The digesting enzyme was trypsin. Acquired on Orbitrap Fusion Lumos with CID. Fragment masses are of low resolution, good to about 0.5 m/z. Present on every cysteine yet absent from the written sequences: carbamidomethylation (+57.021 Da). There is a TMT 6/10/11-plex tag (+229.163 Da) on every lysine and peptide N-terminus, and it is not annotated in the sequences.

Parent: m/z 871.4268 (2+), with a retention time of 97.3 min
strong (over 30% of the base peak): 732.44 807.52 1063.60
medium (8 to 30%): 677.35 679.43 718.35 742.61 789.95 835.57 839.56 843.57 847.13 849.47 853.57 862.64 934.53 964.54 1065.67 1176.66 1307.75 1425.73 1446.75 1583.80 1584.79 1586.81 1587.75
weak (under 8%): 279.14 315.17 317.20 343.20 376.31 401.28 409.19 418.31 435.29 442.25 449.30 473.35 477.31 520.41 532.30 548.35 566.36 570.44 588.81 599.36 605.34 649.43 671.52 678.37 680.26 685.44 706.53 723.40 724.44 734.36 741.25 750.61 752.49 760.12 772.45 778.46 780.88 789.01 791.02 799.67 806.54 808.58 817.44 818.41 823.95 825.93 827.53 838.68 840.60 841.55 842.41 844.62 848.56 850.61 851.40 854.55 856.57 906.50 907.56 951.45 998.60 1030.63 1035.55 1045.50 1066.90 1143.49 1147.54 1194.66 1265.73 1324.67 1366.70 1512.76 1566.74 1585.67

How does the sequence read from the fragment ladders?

Converting the precursor at m/z 871.4268 (2+) to neutral mass gives 1740.839 Da.

The y ions, taken from the C-terminus, build up from water plus a proton (19.018):
y2 279.14: +260.12 = a gap (could be E + M, or F + L/I, or L/I + M(+15.99), or P + Y, in either order)
y3 435.29: +156.15 = R
y4 566.36: +131.07 = M
y5 679.43: +113.07 = L/I
y ion 964.54: +285.11 = a gap (could be E + R, or V + W, in either order)
y ion 1065.67: +101.13 = T
y ion 1194.66: +128.99 = E
y ion 1265.73: +71.07 = A
y ion 1425.73: +160.00 = C(+57.02)
Taking the last y ion from MH+ leaves 316.12 = S with the terminal +229.16

The b-ion series, read from the N-terminus, with a start of 1.007 (one proton):
b1 317.20: +316.19 = S with the terminal +229.16
b2 477.31: +160.11 = C(+57.02)
b4 677.35: +200.04 = a gap (could be A + E, or L/I + S, or T + V, in either order)
b5 778.46: +101.11 = T
b6 835.57: +57.11 = G
b7 934.53: +98.96 = V
b8 1063.60: +129.07 = E
b9 1176.66: +113.06 = L/I
b10 1307.75: +131.09 = M
MH+ less water exceeds the last b ion by 416.09, corresponding to a gap of unknown composition

So far the sequence reads SCAETGVELMR(260.12 Da), with masses in place of the unread parts. L = Leu or Ile.

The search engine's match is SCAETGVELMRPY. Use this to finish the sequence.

Gap 260.12 -> PY (260.116)
Peptide mass: 1740.838 Da (calculated).

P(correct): 99%
Peak annotations: 279.14: y2 +PY, 435.29: y3 +R, 566.36: y4 +M, 679.43: y5 +L, 964.54: y8 +GVE, 1065.67: y9 +T, 1194.66: y10 +E, 1265.73: y11 +A, 1425.73: y12 +C, 317.20: b1 +S, 477.31: b2 +C, 677.35: b4 +AE, 778.46: b5 +T, 835.57: b6 +G, 934.53: b7 +V, 1063.60: b8 +E, 1176.66: b9 +L, 1307.75: b10 +M, 732.44: b11^2 +R, 418.31: y3-NH3, 817.44: b6-H2O, 1045.50: b8-H2O, 1446.75: b11-NH3, 449.30: a2, 520.41: a3, 649.43: a4, 807.52: a6, 906.50: a7, 1035.55: a8, 862.64: prec-H2O^2, 678.37: b4+i, 680.26: y5+i